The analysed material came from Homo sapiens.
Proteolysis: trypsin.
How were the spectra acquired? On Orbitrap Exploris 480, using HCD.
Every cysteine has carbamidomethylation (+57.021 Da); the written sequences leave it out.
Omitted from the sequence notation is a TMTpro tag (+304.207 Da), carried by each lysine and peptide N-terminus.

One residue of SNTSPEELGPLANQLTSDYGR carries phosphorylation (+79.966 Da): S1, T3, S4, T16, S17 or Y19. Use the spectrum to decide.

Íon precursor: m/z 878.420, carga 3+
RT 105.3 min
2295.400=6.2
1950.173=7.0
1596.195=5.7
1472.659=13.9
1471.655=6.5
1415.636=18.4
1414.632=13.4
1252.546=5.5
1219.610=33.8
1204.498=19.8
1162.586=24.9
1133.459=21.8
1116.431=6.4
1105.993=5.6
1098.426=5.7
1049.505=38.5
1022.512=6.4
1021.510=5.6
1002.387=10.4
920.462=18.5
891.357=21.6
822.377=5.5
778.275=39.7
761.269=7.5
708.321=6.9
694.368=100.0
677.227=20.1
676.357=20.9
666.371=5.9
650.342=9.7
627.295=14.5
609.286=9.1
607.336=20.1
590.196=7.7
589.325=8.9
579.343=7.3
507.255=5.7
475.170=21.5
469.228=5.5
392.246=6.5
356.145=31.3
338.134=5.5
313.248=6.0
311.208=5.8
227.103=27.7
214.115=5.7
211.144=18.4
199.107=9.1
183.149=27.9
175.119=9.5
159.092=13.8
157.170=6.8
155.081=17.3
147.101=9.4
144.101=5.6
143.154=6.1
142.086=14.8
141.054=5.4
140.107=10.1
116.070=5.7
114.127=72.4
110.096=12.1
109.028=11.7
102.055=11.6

Supporting ion data: y3 at 475.170 and y4 at 590.196. Fit: Y19, not S17. Modification at Y19 explains y3 at 475.170, y4 at 590.196 and y5 at 677.227; modification at T16 does not. A fit to b4 at 694.368, y6 at 778.275 and b7 at 1049.505 is obtained with Y19 and not with S4. Site = Y19; peptide = SNTSPEELGPLANQLTSDY[Phospho]GR.

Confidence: almost certain, 99%
Marked peaks:
- y1 +R, 175.119
- y3 +Y[Phospho]G, 475.170
- y4 +D, 590.196
- y5 +S, 677.227
- y6 +T, 778.275
- y7 +L, 891.357
- y9 +NQ, 1133.459
- y10 +A, 1204.498
- y12 +PL, 1414.632
- y13 +G, 1471.655
- b1 +S, 392.246
- b3 +NT, 607.336
- b4 +S, 694.368
- b6 +PE, 920.462
- b7 +E, 1049.505
- b8 +L, 1162.586
- b9 +G, 1219.610
- y8-17, 1002.387
- y9-17, 1116.431
- b3-18, 589.325
- b4-18, 676.357
- a3, 579.343
- a4, 666.371
- a7, 1021.510
- internal GP, 155.081
- internal PL-28, 183.149
- internal PE-28, 199.107
- internal PL, 211.144
- internal PE, 227.103
- internal PEE-18, 338.134
- internal PEE, 356.145
- internal PEEL, 469.228
- Imm-E, 102.055
- a7+i, 1022.512
- y12+i, 1415.636